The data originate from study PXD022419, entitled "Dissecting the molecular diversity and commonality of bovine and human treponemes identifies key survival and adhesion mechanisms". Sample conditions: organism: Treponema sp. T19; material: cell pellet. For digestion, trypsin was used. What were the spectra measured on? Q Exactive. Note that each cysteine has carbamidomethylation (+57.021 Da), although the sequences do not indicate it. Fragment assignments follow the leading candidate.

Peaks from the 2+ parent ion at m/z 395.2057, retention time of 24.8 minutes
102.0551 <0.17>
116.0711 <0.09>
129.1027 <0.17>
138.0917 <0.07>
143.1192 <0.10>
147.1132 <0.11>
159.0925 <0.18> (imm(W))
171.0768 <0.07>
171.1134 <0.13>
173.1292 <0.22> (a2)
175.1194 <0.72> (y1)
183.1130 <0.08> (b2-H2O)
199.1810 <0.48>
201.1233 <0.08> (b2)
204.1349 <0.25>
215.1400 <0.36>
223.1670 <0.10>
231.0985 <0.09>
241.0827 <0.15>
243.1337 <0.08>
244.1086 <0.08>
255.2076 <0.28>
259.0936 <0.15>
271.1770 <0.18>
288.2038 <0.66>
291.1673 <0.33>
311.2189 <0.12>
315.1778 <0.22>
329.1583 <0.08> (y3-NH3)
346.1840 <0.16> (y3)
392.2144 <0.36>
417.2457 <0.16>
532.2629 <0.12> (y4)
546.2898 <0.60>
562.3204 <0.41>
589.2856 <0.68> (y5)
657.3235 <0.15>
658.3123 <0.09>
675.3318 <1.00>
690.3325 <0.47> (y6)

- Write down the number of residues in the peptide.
  Its length is 7 residues.

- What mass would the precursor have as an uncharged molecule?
  The m/z less the proton mass (1.00728), all multiplied by 2, is 788.397 Da.

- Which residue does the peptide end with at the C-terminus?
  Arginine (R).

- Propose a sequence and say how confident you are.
  #1 VTGWGNR - 99%

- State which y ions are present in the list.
  y1, y3, y4, y5 and y6.